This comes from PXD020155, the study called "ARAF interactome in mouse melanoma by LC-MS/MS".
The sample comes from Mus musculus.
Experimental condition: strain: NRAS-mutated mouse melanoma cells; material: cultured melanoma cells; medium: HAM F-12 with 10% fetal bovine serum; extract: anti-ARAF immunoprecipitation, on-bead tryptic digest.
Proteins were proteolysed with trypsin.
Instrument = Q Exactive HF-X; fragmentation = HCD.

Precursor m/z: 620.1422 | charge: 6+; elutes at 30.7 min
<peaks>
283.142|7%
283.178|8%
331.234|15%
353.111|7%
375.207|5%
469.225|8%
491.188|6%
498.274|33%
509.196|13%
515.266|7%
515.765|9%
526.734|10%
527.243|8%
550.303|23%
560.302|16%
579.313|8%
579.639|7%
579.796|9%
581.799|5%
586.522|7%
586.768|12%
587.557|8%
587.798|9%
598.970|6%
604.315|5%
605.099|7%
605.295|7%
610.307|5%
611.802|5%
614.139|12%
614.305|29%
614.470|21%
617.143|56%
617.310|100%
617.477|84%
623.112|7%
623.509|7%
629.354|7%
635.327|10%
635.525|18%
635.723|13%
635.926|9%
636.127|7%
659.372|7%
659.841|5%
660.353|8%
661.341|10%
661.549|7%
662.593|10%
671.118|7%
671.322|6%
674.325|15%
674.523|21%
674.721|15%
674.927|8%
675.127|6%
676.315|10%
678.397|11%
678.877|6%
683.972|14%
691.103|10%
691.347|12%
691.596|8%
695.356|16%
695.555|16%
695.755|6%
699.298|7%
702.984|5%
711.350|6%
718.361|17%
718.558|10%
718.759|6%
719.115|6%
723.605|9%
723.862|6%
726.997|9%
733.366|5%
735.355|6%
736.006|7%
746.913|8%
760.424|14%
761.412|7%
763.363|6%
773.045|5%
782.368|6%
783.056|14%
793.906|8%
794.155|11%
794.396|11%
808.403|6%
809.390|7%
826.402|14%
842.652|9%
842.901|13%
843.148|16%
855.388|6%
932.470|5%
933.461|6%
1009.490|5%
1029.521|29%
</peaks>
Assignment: EDGNKPGKEDGNKPGKEDGN[+0.9840]GVHVVKPGDTVNDIAK [possible, 45%]; EDGNKPGKEDGN[+0.9840]KPGKEDGNGVHVVKPGDTVNDIAK [unlikely, 15%]; EDGN[+0.9840]KPGKEDGNKPGKEDGNGVHVVKPGDTVNDIAK [unlikely, 10%]
Same sequence; the site is what is uncertain.
Peak labels, assuming the first: 331.234 -> y(3)+ +IAK | 560.302 -> y(5)+ +ND | 659.372 -> y(6)+ +V | 760.424 -> y(7)+ +T | 932.470 -> y(9)+ +GD | 1029.521 -> y(10)+ +P | 515.266 -> y(10)++ | 579.313 -> y(11)++ +K | 746.913 -> y(14)++ +HVV | 498.274 -> y(14)+++ | 550.303 -> y(16)+++ +GV | 783.056 -> y(23)+++ | 826.402 -> b(8)+ | 808.403 -> b(8)-H2O+ | 809.390 -> b(8)-NH3+ | 469.225 -> b(9)-H2O++ | 526.734 -> b(10)-H2O++ | 676.315 -> b(13)-H2O++ | 617.143 -> precursor-H2O^6 | 617.310 -> precursor-NH3^6 | 283.178 -> int KPG | 527.243 -> int PGKED | 617.477 -> precursor-NH3^6 M+1